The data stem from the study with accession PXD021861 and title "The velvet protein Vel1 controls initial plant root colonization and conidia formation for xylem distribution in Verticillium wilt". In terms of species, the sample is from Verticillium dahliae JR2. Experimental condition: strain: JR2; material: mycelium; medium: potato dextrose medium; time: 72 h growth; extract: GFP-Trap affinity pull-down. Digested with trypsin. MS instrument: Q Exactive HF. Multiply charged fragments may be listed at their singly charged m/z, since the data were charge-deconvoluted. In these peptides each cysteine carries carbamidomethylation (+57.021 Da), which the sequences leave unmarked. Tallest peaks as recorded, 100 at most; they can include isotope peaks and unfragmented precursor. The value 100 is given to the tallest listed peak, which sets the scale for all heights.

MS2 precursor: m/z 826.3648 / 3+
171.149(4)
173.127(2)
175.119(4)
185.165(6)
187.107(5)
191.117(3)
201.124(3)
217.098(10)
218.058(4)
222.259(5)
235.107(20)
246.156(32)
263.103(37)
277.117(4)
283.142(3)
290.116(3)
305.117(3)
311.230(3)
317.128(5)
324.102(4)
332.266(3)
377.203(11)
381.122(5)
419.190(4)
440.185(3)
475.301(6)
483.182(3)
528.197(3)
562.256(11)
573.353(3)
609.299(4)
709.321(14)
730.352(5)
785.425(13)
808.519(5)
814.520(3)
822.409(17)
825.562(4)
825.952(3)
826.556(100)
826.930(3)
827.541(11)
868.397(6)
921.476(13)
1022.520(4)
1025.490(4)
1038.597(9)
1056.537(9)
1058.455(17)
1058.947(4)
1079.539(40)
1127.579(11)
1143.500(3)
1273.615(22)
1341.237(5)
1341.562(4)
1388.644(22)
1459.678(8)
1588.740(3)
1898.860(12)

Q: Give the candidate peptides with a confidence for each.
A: FDVGCYFEAN(deam)GHGTVLFSNDAR
Confidence: good
Close rivals: none found

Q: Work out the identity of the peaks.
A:
y1	175.119
y2	246.156
y5	562.256
y6	709.321
y7	822.409
y8	921.476
y9	1022.520
y10	1079.539
y12	1273.615
y13	1388.644
y14	1459.678
y14++	730.352
y15	1588.740
y16++	868.397
y17	1898.860
y19++	1058.455
b2	263.103
b4	419.190
a2	235.107
TV-CO internal	173.127
TV internal	201.124
GC internal	218.058
FE internal	277.117
VGC internal	317.128
CY internal	324.102
GCY internal	381.122

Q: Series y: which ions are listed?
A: y1, y2, y5, y6, y7, y8, y9, y10, y12, y13, y14, y15, y16, y17 and y19.

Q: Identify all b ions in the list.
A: b2 and b4.